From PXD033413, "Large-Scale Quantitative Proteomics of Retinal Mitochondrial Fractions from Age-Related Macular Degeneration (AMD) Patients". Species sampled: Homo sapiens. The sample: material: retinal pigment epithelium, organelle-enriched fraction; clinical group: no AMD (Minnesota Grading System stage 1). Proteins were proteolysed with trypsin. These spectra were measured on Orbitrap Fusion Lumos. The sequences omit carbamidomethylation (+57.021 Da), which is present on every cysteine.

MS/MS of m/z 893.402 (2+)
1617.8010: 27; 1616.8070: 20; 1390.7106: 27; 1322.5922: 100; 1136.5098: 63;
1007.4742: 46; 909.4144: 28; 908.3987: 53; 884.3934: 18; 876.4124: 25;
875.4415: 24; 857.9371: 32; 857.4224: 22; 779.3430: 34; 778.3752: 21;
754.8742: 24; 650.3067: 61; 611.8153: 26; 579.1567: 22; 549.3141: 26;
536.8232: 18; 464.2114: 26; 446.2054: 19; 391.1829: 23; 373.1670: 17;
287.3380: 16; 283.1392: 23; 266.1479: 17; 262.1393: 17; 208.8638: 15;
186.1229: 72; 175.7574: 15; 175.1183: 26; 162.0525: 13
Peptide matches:
1) YDGKWEVEEMKES(fo)K [toss-up, 40%]
Neutral mass: 1784.789 Da
Annotation: int GK (186.12), y2 (262.14), y3-H2O (373.17), y3 (391.18), b4-H2O (446.21), b4 (464.21), y5 (650.31), b6 (779.34), prec-H2O++ (884.39), y7 (908.40), y8 (1007.47), b9 (1136.51), y10 (1322.59)